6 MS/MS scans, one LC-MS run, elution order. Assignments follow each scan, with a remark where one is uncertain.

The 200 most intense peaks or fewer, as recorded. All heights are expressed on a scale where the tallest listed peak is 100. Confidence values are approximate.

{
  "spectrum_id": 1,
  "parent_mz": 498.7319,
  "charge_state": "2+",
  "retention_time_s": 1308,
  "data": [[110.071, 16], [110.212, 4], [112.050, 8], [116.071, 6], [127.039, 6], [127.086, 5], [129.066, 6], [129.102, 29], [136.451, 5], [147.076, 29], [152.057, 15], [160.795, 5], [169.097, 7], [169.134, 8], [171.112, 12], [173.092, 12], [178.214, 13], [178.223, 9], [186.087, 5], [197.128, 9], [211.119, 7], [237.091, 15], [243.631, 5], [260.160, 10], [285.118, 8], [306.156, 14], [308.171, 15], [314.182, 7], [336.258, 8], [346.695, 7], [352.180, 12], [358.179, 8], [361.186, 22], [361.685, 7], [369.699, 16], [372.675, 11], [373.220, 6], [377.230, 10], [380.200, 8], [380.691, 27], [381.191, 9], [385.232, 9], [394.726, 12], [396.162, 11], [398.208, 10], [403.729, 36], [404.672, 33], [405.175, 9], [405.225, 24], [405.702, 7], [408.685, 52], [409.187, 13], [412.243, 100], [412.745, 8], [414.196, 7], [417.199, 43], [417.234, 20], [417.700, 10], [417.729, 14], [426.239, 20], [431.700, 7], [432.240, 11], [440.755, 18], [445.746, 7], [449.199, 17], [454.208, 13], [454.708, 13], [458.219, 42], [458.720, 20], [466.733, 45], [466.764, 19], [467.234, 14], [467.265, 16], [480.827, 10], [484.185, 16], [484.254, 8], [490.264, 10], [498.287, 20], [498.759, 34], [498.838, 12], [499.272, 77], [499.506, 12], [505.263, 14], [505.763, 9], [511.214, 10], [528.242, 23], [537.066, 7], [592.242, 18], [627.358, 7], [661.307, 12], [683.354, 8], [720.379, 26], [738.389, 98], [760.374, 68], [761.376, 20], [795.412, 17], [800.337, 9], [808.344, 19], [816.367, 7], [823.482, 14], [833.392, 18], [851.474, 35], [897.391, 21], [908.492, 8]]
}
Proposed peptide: VPAHPSGNM(+15.99)A, probability 0.85
Fragment annotation:
110.071 → immonium H
169.134 → a2
173.092 → y2-CH4SO
197.128 → b2
237.091 → y2
377.230 → a4
380.691 → b8++
381.191 → b8++ isotope
405.225 → b4
417.199 → y9-CH4SO++
417.700 → y9-CH4SO++ isotope
449.199 → y9++
454.208 → b9++
454.708 → b9++ isotope
466.733 → prec-CH4SO++
467.234 → prec-CH4SO++ isotope
528.242 → y6-CH4SO
592.242 → y6
760.374 → b8
761.376 → b8 isotope
800.337 → y8
833.392 → y9-CH4SO
897.391 → y9

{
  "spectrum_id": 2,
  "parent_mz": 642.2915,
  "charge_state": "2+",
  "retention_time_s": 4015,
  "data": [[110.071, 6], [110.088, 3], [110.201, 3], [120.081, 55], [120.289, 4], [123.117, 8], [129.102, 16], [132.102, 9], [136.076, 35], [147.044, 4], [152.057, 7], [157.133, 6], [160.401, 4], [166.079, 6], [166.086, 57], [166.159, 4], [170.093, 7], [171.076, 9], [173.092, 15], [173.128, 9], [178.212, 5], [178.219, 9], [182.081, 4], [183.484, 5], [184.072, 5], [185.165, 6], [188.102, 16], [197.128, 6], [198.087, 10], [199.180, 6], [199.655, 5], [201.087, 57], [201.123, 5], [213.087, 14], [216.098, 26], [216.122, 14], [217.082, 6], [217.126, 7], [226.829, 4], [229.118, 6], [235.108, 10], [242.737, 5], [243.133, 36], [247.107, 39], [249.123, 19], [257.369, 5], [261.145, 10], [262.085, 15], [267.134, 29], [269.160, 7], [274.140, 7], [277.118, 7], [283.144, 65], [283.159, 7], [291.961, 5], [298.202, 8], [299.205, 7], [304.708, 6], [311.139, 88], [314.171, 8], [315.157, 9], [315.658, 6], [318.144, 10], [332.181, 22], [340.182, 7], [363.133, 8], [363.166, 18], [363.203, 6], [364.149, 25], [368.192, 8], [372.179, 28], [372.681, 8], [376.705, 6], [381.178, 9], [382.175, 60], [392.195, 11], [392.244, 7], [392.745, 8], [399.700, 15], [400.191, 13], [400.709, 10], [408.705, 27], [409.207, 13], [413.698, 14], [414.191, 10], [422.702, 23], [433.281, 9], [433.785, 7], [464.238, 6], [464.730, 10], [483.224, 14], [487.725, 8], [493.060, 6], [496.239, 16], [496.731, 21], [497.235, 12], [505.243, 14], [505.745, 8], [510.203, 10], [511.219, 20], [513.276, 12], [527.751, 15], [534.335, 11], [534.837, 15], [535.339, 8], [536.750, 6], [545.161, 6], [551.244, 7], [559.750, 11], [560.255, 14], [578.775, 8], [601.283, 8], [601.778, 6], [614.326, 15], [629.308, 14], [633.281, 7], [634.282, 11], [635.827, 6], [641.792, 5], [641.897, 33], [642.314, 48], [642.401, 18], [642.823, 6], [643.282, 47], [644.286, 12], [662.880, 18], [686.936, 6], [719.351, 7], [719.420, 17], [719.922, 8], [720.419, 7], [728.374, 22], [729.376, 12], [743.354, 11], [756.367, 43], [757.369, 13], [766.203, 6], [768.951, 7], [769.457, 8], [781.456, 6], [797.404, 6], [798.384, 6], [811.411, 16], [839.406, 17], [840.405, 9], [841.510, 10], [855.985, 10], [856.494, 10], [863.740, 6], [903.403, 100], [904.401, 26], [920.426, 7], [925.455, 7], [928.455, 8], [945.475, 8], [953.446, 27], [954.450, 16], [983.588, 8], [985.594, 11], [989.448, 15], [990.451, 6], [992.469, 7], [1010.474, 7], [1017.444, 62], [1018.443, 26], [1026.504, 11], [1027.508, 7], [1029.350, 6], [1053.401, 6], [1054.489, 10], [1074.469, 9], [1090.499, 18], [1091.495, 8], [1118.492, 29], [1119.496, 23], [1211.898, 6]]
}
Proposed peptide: not identified

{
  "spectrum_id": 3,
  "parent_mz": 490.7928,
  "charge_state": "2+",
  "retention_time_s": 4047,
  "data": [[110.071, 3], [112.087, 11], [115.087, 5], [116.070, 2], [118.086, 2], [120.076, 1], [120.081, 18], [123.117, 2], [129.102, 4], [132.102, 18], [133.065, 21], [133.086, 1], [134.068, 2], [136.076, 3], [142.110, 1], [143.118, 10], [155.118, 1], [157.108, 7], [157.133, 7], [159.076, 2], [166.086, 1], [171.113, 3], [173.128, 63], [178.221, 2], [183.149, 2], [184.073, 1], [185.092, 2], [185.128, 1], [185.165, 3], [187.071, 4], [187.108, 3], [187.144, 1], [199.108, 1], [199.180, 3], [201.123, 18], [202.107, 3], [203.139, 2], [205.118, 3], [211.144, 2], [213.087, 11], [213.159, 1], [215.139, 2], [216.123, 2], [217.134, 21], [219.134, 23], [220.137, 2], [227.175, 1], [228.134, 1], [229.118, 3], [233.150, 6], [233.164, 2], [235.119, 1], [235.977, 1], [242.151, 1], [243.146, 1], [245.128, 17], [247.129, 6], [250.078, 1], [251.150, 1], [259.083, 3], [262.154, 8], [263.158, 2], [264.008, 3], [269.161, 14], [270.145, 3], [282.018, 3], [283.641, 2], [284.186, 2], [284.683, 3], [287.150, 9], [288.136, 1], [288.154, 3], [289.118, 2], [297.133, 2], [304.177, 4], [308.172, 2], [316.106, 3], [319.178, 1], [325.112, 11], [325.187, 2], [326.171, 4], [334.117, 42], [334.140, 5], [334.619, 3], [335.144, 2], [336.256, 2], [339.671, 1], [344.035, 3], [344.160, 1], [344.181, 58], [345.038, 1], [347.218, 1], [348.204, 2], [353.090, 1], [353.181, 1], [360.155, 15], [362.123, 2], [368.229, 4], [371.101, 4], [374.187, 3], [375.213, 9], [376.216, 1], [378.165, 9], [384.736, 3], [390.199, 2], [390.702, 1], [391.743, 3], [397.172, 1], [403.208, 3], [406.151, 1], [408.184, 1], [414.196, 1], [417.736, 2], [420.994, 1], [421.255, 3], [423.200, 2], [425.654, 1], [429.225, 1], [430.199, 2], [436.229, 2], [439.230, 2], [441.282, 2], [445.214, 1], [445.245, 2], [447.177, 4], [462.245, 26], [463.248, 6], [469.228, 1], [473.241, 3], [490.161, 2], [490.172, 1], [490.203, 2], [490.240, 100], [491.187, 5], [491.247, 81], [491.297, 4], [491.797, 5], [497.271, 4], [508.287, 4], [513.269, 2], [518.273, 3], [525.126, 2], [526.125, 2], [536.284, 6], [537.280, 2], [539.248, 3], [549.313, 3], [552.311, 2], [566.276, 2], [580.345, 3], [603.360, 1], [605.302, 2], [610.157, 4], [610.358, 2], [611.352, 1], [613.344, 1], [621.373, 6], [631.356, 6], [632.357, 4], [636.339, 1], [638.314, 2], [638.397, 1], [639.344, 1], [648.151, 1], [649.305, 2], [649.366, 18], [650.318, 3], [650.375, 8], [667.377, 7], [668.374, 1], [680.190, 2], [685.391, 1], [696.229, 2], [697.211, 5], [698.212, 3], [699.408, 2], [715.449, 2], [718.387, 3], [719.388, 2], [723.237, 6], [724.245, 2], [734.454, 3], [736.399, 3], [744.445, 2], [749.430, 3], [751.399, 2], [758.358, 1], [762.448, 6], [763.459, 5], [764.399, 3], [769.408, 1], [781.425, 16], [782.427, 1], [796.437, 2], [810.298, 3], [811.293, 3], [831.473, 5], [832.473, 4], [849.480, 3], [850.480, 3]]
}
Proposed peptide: AVHLDLLSL, probability 0.95
Fragment annotation:
110.071 → immonium H
132.102 → y1
143.118 → a2
171.113 → b2
201.123 → y2-H2O
219.134 → y2
220.137 → y2 isotope
308.172 → b3
325.187 → b6++
421.255 → b4
518.273 → b5-H2O
536.284 → b5
631.356 → b6-H2O
632.357 → b6-H2O isotope
649.366 → b6
650.375 → b6 isotope
734.454 → a7
744.445 → b7-H2O
762.448 → b7
831.473 → b8-H2O
832.473 → b8-H2O isotope
849.480 → b8
Apparently also in the isolation window: SLIGHLQTL, 2+, precursor 491.29. Ions: y2 233.150, b5 508.287, y5 611.352, b6 621.373, y6 668.374, b7 749.430, b8 850.480

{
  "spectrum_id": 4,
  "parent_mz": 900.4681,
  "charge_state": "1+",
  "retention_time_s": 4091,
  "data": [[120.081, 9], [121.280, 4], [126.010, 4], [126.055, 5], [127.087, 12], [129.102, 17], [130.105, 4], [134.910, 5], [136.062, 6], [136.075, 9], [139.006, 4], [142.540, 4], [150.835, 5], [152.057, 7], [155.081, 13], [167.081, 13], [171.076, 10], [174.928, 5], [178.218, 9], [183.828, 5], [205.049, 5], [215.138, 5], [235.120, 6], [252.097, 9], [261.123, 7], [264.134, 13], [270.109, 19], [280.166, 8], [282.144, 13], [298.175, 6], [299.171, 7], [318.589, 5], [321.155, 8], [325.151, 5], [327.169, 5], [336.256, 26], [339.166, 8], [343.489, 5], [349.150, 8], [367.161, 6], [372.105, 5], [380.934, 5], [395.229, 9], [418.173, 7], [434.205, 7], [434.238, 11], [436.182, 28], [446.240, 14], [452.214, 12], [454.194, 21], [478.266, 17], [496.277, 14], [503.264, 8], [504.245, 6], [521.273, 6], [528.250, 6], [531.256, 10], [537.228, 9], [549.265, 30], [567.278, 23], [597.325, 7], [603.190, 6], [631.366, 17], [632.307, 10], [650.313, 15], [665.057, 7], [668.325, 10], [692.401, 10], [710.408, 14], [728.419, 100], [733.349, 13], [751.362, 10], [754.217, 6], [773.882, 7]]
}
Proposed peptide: DGPPSLTTI, probability 0.95
Fragment annotation:
215.138 → y2-H2O
264.134 → int. PPS-H2O
270.109 → b3
280.166 → int. PSL-H2O
282.144 → int. PPS
298.175 → int. PSL
339.166 → a4
349.150 → b4-H2O
367.161 → b4
395.229 → int. PPSL
436.182 → b5-H2O
454.194 → b5
496.277 → int. PPSLT
549.265 → b6-H2O
567.278 → b6
597.325 → int. PPSLTT
631.366 → y6
650.313 → b7-H2O
668.325 → b7
710.408 → y7-H2O
728.419 → y7
751.362 → b8-H2O

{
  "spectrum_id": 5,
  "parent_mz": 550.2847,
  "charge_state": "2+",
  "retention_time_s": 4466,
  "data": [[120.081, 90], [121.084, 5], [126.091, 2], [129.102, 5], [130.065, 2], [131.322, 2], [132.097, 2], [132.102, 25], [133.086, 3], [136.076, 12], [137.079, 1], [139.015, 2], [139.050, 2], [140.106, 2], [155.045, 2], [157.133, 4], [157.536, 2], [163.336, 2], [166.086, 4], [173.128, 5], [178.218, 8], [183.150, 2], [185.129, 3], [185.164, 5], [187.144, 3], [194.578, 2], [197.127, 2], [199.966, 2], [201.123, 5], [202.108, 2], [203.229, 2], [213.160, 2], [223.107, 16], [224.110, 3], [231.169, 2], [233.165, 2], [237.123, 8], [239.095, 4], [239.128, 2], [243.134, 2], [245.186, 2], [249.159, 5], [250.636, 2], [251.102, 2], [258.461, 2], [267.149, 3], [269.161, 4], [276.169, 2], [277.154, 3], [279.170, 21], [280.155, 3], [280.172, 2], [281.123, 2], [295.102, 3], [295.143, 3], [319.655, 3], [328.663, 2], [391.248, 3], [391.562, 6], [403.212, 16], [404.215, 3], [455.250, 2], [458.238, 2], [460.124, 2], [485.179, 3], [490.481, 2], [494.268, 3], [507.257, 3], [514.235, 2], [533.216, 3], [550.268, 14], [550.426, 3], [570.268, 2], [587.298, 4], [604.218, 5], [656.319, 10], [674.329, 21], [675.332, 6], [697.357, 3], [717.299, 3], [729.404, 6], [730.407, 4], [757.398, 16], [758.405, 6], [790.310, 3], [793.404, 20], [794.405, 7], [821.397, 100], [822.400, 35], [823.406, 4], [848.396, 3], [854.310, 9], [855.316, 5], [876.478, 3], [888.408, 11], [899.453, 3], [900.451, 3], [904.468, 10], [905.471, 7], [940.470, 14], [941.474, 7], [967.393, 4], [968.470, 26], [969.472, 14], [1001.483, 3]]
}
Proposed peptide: RVM(+15.99)PSSFFL, probability 0.95
Fragment annotation:
120.081 → immonium F
121.084 → immonium F isotope
132.102 → y1
250.636 → b4++
267.149 → int. FF-CO
279.170 → y2
280.172 → y2 isotope
295.143 → int. FF
328.663 → b6-H2O++
403.212 → b3
404.215 → b3 isotope
570.268 → b5-NH3
587.298 → b5
656.319 → b6-H2O
674.329 → b6
675.332 → b6 isotope
697.357 → y6
757.398 → b7-CH4SO
758.405 → b7-CH4SO isotope
793.404 → a7
794.405 → a7 isotope
821.397 → b7
822.400 → b7 isotope
823.406 → b7 2nd isotope
904.468 → b8-CH4SO
905.471 → b8-CH4SO isotope
940.470 → a8
941.474 → a8 isotope
968.470 → b8
969.472 → b8 isotope

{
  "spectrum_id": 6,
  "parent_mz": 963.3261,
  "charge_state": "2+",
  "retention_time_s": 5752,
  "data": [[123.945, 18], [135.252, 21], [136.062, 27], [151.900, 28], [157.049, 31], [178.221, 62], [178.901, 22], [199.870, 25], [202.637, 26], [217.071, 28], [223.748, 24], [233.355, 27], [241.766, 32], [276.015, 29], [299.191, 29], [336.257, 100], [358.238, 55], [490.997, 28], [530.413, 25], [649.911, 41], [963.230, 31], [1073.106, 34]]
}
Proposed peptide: unassigned

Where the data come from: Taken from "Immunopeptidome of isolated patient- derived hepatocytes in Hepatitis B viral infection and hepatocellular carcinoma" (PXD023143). Taxonomy: Homo sapiens. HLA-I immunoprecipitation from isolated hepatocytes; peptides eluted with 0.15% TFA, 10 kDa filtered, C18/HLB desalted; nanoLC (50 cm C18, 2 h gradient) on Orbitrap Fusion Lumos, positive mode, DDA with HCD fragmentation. Sample details: extract: HLA-I bound peptides (immunoprecipitation). Protease treatment was omitted before the peptides were measured. Instrument = Orbitrap Fusion Lumos; fragmentation = HCD.